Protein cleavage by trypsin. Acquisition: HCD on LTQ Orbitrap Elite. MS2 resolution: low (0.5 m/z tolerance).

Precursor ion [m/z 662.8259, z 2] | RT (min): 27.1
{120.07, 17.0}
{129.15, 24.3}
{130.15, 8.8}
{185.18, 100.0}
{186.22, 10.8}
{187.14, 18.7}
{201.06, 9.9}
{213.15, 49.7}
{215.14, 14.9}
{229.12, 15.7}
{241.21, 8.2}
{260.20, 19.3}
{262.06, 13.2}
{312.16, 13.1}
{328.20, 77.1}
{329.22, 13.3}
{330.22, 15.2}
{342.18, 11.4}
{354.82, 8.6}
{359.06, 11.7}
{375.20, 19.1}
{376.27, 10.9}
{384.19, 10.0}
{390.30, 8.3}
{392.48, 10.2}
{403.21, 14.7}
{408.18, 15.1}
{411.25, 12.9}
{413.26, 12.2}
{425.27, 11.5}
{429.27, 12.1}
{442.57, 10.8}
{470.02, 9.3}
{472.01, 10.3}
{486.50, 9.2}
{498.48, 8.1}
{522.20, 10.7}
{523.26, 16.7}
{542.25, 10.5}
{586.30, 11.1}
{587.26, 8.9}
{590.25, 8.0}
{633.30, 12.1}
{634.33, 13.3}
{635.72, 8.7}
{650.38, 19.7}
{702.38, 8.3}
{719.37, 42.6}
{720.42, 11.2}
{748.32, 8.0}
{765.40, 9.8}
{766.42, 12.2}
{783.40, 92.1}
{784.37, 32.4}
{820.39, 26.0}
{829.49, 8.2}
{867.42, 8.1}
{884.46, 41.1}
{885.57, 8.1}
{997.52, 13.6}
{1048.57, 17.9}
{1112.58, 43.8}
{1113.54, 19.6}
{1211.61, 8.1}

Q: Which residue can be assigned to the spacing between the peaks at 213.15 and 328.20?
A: Gap: 115.05 | Match: aspartate (D) | Residue mass: 115.03

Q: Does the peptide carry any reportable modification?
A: Yes, as follows: oxidation on M8.

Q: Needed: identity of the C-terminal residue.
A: D, aspartate.

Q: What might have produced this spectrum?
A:
1. IVDLTPYM(+15.99)NKD	firm

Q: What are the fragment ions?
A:
- 262.06: y2+
- 376.27: y3+
- 523.26: y4+
- 783.40: y6+
- 392.48: y6++
- 884.46: y7+
- 997.52: y8+
- 1112.58: y9+
- 1211.61: y10+
- 213.15: b2+
- 328.20: b3+
- 542.25: b5+
- 765.40: y6-H2O+
- 867.42: y7-NH3+
- 185.18: a2+
- 413.26: a4+
- 784.37: y6+ 13C
- 885.57: y7+ 13C
- 1113.54: y9+ 13C

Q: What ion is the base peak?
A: mz=185.18; ion=a2+; description=the first 2 residues (IV), charge 1+, minus CO

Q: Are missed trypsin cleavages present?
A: The chain stayed uncut after K10, which makes 1.

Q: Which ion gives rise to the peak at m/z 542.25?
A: The ion b5+ accounts for m/z 542.25: the first 5 residues (IVDLT), charge 1+.